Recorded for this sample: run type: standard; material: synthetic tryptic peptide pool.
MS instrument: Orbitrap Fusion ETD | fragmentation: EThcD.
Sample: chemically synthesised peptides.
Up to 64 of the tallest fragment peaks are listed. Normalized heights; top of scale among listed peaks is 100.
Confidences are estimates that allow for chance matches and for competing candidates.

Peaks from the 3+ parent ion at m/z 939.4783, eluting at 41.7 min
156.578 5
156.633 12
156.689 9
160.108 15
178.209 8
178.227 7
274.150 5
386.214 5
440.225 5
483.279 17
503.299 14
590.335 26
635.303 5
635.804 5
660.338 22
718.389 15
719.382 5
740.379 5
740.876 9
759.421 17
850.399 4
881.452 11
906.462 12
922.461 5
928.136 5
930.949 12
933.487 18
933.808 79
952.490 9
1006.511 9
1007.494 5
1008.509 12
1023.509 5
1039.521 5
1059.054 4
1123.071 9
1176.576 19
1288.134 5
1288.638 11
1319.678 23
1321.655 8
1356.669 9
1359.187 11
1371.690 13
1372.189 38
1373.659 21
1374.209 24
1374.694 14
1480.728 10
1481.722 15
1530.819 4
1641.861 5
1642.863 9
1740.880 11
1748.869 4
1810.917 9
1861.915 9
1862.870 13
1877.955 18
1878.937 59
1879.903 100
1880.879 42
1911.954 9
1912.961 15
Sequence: QPIFSQYASHQPLPQATYPYLPNR
ID confidence: secure, 99%
Chemical formula: C131H190N34O36
Calculated mass: 2815.4082 Da
Matched intensity: 50%
Bonds covered: 15 of 23
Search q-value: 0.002
Annotation: 386.21 = y3+; 759.42 = y6+; 922.46 = y7+; 1023.51 = y8+; 1319.68 = y11+; 660.34 = y11++; 483.28 = z4+; 906.46 = z7+; 1007.49 = z8+; 1641.86 = z14+; 933.49 = z16++; 1288.13 = z22++; 1321.66 = b23++; 503.30 = c4+; 590.34 = c5+; 718.39 = c6+; 881.45 = c7+; 952.49 = c8+; 1039.52 = c9+; 1176.58 = c10+; 1810.92 = c16+; 1911.95 = c17+; 1006.51 = y8-NH3+; 274.15 = z2+H+; 1008.51 = z8+H+; 1642.86 = z14+H+; 635.30 = b11-H2O++; 635.80 = b11-NH3++; 1480.73 = b13-NH3+; 740.38 = b13-H2O++; 740.88 = b13-NH3++; 1877.96 = b17-NH3+; 933.81 = parent-NH3+++; 1288.64 = z22++ iso1; 1481.72 = b13-NH3+ iso1; 1912.96 = c17+ iso1